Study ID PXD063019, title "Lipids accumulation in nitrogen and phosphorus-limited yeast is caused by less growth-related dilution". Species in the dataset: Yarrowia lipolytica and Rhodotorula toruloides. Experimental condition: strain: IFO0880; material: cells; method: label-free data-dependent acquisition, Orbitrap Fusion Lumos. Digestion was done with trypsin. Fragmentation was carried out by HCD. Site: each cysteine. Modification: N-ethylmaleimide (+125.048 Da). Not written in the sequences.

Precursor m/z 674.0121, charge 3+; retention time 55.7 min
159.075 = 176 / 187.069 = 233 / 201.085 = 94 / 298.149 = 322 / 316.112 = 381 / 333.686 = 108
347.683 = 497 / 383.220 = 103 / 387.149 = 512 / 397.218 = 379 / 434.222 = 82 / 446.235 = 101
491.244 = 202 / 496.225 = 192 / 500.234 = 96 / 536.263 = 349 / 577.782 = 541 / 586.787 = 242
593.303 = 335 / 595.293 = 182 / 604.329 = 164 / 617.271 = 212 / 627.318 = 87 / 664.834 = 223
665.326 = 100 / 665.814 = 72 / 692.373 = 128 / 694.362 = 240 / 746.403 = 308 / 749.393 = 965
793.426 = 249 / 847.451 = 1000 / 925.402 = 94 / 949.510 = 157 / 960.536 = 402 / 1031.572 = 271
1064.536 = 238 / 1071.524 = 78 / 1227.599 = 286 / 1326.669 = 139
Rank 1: RDSHVVVYDTVGVFSSPR
Confidence: 0.99
Lower-ranked matches: none close
Modified residues: none
Chemical formula: C89H138N26O28
Theoretical neutral mass: 2019.0174 Da
Cleavages seen: 11 of 17
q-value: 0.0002
Stretches of unproven order: R1-H4, S15-R18
Marked peaks: 749.39 -> y7, 577.78 -> b10-H2O++, 347.68 -> b6++, 397.22 -> b7++, 536.26 -> b9++, 593.30 -> y5, 298.15 -> b5++, 1227.60 -> y11, 793.43 -> b7, 586.79 -> b10++, 694.36 -> b6, 1064.54 -> y10, 664.83 -> b12++, 496.23 -> b4, 595.29 -> b5, 949.51 -> y9, 1326.67 -> y12, 692.37 -> y6, 446.24 -> y4, 627.32 -> b11-H2O++, 1071.52 -> b9
Probable co-eluting peptide: DAEAITAAIGSAEK (2+, m/z 673.84): 187.07 -> b2, 316.11 -> b3, 387.15 -> b4, 434.22 -> y4, 491.24 -> y5, 500.23 -> b5, 604.33 -> y6, 746.40 -> y8, 847.45 -> y9, 960.54 -> y10, 1031.57 -> y11